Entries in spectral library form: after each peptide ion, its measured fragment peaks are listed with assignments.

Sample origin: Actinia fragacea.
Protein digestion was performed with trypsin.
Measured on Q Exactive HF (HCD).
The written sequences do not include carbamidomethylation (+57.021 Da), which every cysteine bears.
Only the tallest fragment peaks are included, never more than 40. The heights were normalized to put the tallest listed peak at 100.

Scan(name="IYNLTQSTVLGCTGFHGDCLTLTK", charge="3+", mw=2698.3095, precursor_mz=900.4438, mass=[129.10, 136.08, 141.10, 147.11, 200.14, 228.13, 230.11, 248.16, 249.16, 272.18, 277.16, 278.11, 300.17, 391.20, 411.22, 415.20, 713.46, 783.86, 840.40, 876.45, 877.45, 889.94, 890.43, 907.45, 940.46, 983.97, 1039.49, 1044.51, 1048.00, 1072.48, 1098.52, 1159.51, 1248.61, 1273.55, 1327.80, 1349.66, 1386.63, 1501.67, 1566.70, 1679.78], rel_int=[19, 63, 32, 27, 36, 22, 16, 36, 78, 30, 56, 33, 33, 100, 32, 66, 20, 30, 37, 51, 54, 15, 18, 37, 19, 40, 24, 29, 22, 17, 39, 33, 16, 39, 32, 19, 15, 49, 45, 26], ann=["y1-H2O", "imm Y", "", "y1", "int NL-CO", "int NL", "int TQ", "y2", "a2", "", "b2", "int YN", "", "b3", "", "", "", "y14++", "y15++", "", "", "y16++", "y8-NH3", "y8", "y17++", "y18++", "y19-NH3++", "y9", "y19++", "", "y20++", "", "y11", "", "", "y12", "", "", "y14", "y15"])
Est. probability: 0.99

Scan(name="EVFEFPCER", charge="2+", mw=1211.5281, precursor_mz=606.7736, mass=[101.07, 102.06, 110.07, 120.08, 129.10, 136.08, 147.11, 156.10, 159.09, 171.11, 175.12, 183.11, 201.12, 211.11, 229.12, 242.15, 244.17, 249.12, 258.09, 268.13, 277.12, 281.13, 294.18, 354.66, 358.18, 376.19, 415.76, 464.19, 464.29, 537.34, 544.22, 561.25, 691.29, 708.31, 733.46, 819.35, 830.51, 837.36, 927.57, 984.42], rel_int=[3, 12, 6, 91, 11, 6, 5, 3, 4, 4, 15, 21, 71, 8, 27, 3, 7, 20, 5, 3, 47, 10, 4, 7, 12, 5, 4, 6, 4, 9, 13, 100, 5, 69, 3, 8, 7, 36, 4, 56], ann=["", "a1", "", "imm F", "", "", "", "", "", "", "y1", "", "a2", "b2-H2O", "b2", "", "", "int FE-CO", "int PC", "", "int FE", "y4++", "", "y5++", "b3-H2O", "b3", "", "y3", "", "", "y4-NH3", "y4", "y5-NH3", "y5", "", "y6-H2O", "", "y6", "", "y7"])
Est. probability: 0.99

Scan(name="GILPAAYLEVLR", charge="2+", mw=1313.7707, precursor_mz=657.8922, mass=[107.14, 112.43, 120.08, 127.61, 141.10, 142.24, 142.38, 143.12, 169.10, 169.74, 171.11, 187.14, 210.73, 210.74, 210.75, 210.76, 210.77, 212.77, 231.99, 240.13, 284.20, 296.16, 303.79, 374.84, 443.94, 516.29, 556.61, 629.39, 645.43, 792.46, 816.33, 863.50, 934.53, 935.52, 1031.58], rel_int=[14, 12, 16, 12, 20, 12, 11, 25, 21, 13, 34, 18, 25, 31, 16, 23, 26, 12, 14, 20, 15, 12, 21, 13, 13, 65, 13, 21, 15, 39, 14, 76, 55, 20, 100], ann=["", "", "", "", "int PA-CO", "", "", "a2", "int PA", "", "b2", "", "", "", "", "", "", "", "", "int PAA", "b3", "", "", "", "", "y9++", "", "y5", "", "y6", "", "y7", "y8", "", "y9"])
Est. probability: 0.99

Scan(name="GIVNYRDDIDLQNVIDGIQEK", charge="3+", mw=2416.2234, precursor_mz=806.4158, mass=[101.07, 129.10, 136.08, 143.12, 147.11, 171.11, 186.12, 201.12, 214.12, 229.12, 242.15, 243.11, 258.15, 270.18, 276.16, 286.14, 378.12, 386.20, 387.19, 404.21, 574.32, 581.28, 689.35, 758.87, 802.43, 808.41, 892.38, 901.50, 903.48, 933.44, 991.45, 998.52, 1015.54, 1046.53, 1126.57, 1133.52, 1161.55, 1232.59, 1274.64, 1402.70], rel_int=[23, 17, 10, 41, 10, 28, 12, 15, 13, 10, 9, 12, 8, 10, 11, 10, 7, 15, 18, 22, 57, 19, 52, 8, 100, 13, 18, 25, 7, 27, 19, 8, 40, 19, 9, 9, 91, 8, 41, 15], ann=["imm Q", "y1-H2O", "imm Y", "a2", "y1", "b2", "int VN-CO", "int DI-CO", "int VN", "int DI", "int LQ", "int QN", "y2-H2O", "b3", "y2", "int IDG", "", "y3-H2O", "y3-NH3", "y3", "y5", "b10++", "y6", "b13++", "y7", "b14++", "", "y8", "", "b8", "", "y9-NH3", "y9", "b9", "y10-NH3", "", "b10", "", "b11", "b12"])
Est. probability: 0.99

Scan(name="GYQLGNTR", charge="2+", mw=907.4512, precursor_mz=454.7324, mass=[101.07, 102.06, 104.05, 110.07, 120.08, 129.10, 130.09, 133.04, 136.08, 142.12, 147.11, 175.12, 177.10, 187.14, 193.10, 197.13, 205.10, 215.14, 221.09, 223.11, 227.11, 244.16, 335.68, 343.12, 420.23, 434.13, 447.23, 458.20, 560.31, 567.29, 572.24, 581.27, 622.28, 671.34, 674.38, 688.37, 693.32, 703.27, 745.37, 794.37], rel_int=[42, 10, 31, 17, 45, 37, 10, 12, 100, 32, 22, 19, 54, 62, 84, 29, 16, 29, 19, 13, 13, 27, 23, 12, 21, 13, 68, 11, 72, 36, 19, 11, 39, 19, 18, 41, 85, 10, 11, 72], ann=["imm Q", "", "", "", "", "", "", "", "imm Y", "", "", "y1", "", "", "a2", "", "", "", "b2", "", "", "", "y6-H2O++", "", "", "", "y4", "", "y5", "", "", "", "", "y6-NH3", "", "y6", "", "", "", ""])
Est. probability: 0.98